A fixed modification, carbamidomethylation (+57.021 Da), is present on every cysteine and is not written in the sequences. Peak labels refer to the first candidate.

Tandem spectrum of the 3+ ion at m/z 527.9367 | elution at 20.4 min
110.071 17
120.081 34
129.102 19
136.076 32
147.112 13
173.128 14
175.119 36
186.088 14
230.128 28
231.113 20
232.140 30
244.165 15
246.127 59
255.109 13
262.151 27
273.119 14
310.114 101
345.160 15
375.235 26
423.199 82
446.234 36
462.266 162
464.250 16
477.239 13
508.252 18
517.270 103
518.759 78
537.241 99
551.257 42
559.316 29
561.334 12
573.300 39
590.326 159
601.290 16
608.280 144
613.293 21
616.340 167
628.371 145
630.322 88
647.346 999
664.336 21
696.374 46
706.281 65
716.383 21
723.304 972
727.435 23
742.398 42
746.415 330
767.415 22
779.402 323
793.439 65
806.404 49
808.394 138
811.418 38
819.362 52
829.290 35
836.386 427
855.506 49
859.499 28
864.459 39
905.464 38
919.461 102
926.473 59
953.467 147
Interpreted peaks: 175.119 -> y(1) | 232.140 -> y(2) | 446.234 -> y(4) | 559.316 -> y(5) | 696.374 -> y(6) | 767.415 -> y(7) | 953.467 -> y(9) | 477.239 -> y(9)++ | 345.160 -> b(3) | 246.127 -> a(2) | 110.071 -> immonium H
Rank 1: CLAQGVDAAHIVDGR 0.90
Modified residues: only the fixed ones
Molecular formula: C65H108N22O22S
Theoretical neutral mass: 1580.7729 Da
Cleavages seen: 8 of 14
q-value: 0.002
Protein match: acetylglutamate kinase (A6XGV3)
Observed mass: 1580.788 Da
Order not shown by the fragments: C1-A3, Q4-V6, D7-A8, V12-D13
Probable co-eluting peptide: QFYVNVER (2+, m/z 527.77): 517.270 -> y(4) | 616.340 -> y(5) | 779.402 -> y(6) | 926.473 -> y(7)

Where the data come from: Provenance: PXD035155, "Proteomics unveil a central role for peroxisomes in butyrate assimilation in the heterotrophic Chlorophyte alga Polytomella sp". Sample organism: Polytomella sp. SAG 198.80. Conditions of this sample: strain: SAG 198.80; material: cells; medium: HAP medium with acetate (1 gC/L); time: exponential growth phase. Protein cleavage by trypsin. These spectra were measured on Q Exactive HF.